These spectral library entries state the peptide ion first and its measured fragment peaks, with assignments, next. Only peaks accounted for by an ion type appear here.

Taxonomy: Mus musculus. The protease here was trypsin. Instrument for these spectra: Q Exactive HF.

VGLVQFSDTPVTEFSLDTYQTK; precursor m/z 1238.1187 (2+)
228.13, 3101 "int VQ"
248.16, 1068 "y2"
270.18, 6855 "b3"
276.13, 1180 "int QF"
298.18, 676 "int TPV"
341.26, 2515 "a4"
358.21, 1132 "y3-18"
359.19, 1356 "y3-17"
369.25, 1649 "b4"
375.20, 759 "int VQF"
376.22, 991 "y3"
398.24, 1315 "int GLVQ"
427.22, 1050 "int PVTE"
539.28, 1669 "y4"
640.33, 5259 "y5"
755.36, 3572 "y6"
868.44, 1227 "y7"
955.47, 3899 "y8"
1102.54, 3257 "y9"
1231.59, 1011 "y10"
1332.64, 2338 "y11"
1511.72, 1160 "y13-17"
1528.75, 10000 "y13"
1629.78, 1161 "y14"
1978.93, 1702 "y17"
Match confidence: confident, 99%

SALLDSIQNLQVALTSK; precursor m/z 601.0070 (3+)
129.10, 1982 "y1-18"
147.11, 1884 "y1"
159.08, 4766 "b2"
199.18, 2124 "int LL-28"
200.14, 1653 "int NL-28"
227.18, 1322 "int LL"
228.13, 1766 "int NL"
234.14, 4505 "y2"
242.15, 2679 "int IQ"
272.16, 8407 "b3"
298.14, 2598 "int LDS-18"
299.17, 1488 "int QVA"
316.15, 1555 "int LDS"
335.19, 8149 "y3"
342.20, 1764 "int LLD"
356.19, 1745 "int IQN"
385.25, 1666 "b4"
448.28, 4488 "y4"
519.31, 10000 "y5"
569.29, 1573 "b6-18"
587.30, 1913 "b6"
618.38, 8796 "y6"
728.43, 3042 "y7-18"
729.41, 6522 "y7-17"
746.44, 8644 "y7"
859.52, 2511 "y8"
973.57, 5011 "y9"
1083.62, 2423 "y10-18"
1084.61, 1465 "y10-17"
Match confidence: confident, 99%

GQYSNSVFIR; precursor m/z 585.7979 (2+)
84.05, 1455 "immonium Q-17"
86.10, 5171 "immonium L/I"
87.06, 913 "immonium N"
101.07, 1555 "immonium Q"
136.08, 6309 "immonium Y"
169.06, 6143 "b2-17"
175.12, 6001 "y1"
186.09, 7373 "b2"
288.20, 1155 "y2"
435.27, 2991 "y3"
534.34, 1648 "y4"
621.37, 3472 "y5"
735.41, 4663 "y6"
805.43, 970 "y7-17"
822.45, 6782 "y7"
968.48, 1002 "y8-17"
985.51, 10000 "y8"
Match confidence: confident, 99%